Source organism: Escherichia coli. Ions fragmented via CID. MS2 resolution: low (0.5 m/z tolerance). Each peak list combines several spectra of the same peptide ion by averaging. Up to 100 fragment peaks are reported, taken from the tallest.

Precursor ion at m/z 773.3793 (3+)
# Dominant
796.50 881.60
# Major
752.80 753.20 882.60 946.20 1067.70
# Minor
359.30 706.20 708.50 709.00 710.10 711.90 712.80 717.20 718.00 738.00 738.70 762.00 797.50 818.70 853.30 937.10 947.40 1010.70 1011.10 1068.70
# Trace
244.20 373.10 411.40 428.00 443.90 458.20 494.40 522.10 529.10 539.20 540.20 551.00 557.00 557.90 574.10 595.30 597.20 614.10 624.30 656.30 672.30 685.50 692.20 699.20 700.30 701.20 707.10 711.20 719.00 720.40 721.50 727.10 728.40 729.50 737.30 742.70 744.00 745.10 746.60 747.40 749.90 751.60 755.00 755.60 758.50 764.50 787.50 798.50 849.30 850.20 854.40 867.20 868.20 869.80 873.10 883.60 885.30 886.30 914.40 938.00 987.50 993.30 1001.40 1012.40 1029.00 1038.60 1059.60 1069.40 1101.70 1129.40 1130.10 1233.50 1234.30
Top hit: ALNEEGISAWM(ox)LTGAYHVPSR
Assignment confidence: secure, 99%
Other contenders: none found
PTMs: oxidation on M11
Intensity explained: 40%
Protein match: Isoaspartyl dipeptidase (iadA, P39377)
Residues: 122-142
Labelled peaks: [(359.30, "y3"), (458.20, "y4"), (595.30, "y5"), (717.20, "b13^2 or y12^2"), (753.20, "y13^2"), (758.50, "y6"), (796.50, "y14^2"), (853.30, "y15^2 or b16-H2O^2"), (881.60, "y16^2"), (885.30, "b9"), (937.10, "y17-H2O^2"), (946.20, "y17^2"), (987.50, "y9"), (1010.70, "y18^2"), (1067.70, "y19^2")]